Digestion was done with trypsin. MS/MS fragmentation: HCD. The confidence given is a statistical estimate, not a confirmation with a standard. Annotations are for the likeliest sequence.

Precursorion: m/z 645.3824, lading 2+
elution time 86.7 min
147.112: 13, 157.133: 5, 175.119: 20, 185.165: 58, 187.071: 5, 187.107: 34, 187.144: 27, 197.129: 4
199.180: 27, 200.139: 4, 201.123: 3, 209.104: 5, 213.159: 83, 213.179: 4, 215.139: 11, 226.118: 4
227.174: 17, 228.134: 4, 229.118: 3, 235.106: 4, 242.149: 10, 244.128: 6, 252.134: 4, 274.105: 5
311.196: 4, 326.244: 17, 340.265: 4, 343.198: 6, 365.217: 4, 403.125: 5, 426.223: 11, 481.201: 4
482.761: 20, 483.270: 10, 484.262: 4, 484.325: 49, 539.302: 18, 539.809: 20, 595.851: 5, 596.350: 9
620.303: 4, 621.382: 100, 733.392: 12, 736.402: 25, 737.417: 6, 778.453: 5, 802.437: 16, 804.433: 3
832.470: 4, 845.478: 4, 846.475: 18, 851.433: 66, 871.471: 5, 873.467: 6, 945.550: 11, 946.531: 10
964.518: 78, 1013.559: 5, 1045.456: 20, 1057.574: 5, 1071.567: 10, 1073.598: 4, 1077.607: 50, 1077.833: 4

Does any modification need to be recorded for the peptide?
None to report.

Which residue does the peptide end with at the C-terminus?
Arginine (R)

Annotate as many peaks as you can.
- y1, 175.119
- y4, 484.325
- y5, 621.382
- y5(2+), 311.196
- y6, 736.402
- y7, 851.433
- y7(2+), 426.223
- y8, 964.518
- y8(2+), 482.761
- y9, 1077.607
- y9(2+), 539.302
- y10(2+), 595.851
- b2, 213.159
- b3, 326.244
- a2, 185.165
- int. LI-CO, 199.180
- int. ID-CO, 201.123
- int. LI, 227.174
- int. ID, 229.118
- int. IDDH, 481.201
- y9(2+) iso1, 539.809

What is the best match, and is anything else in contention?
{"VLIIDDHPIVR": "99%"}

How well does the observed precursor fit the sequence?
The error is -0.1 ppm, given a calculated m/z of 645.3824.

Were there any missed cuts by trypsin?
The peptide contains none.